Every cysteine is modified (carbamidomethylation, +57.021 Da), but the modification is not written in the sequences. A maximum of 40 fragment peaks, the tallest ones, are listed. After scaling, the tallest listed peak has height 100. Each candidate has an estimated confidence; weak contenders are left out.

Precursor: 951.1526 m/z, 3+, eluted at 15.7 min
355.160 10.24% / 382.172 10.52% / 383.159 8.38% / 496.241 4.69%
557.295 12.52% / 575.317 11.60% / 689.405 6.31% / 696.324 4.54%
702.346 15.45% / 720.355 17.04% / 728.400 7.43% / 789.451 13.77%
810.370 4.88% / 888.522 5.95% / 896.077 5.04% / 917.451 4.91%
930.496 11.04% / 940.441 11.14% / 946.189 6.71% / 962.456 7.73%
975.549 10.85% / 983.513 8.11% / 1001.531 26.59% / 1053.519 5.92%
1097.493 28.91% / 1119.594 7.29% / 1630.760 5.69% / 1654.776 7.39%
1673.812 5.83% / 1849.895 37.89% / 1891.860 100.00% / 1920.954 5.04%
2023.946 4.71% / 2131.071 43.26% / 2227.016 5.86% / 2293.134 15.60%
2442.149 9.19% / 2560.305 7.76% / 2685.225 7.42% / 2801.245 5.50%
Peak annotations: b6 557.295 | y6 689.405 | b7-H2O 702.346 | b7 720.355 | y18-NH3 2+ 917.451 | b9 930.496 | b10-H2O 983.513 | b10 1001.531 | b16 1630.760 | y16 1654.776 | y25-H2O 2560.305
Sequences that fit:
1) TTAPSVYPLAPVCGDTTGSSVTLGCLVK, high, 90%
Calculated monoisotopic mass: 2850.4143 Da
Precursor error: +7.6 ppm
Intensity explained: 23%
Backbone bonds with an ion: 7 of 27
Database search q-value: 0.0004

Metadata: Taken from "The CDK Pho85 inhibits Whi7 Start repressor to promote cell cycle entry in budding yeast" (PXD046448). Sample species: Saccharomyces cerevisiae. Conditions of this sample: genotype: wild type. Cleaved with trypsin.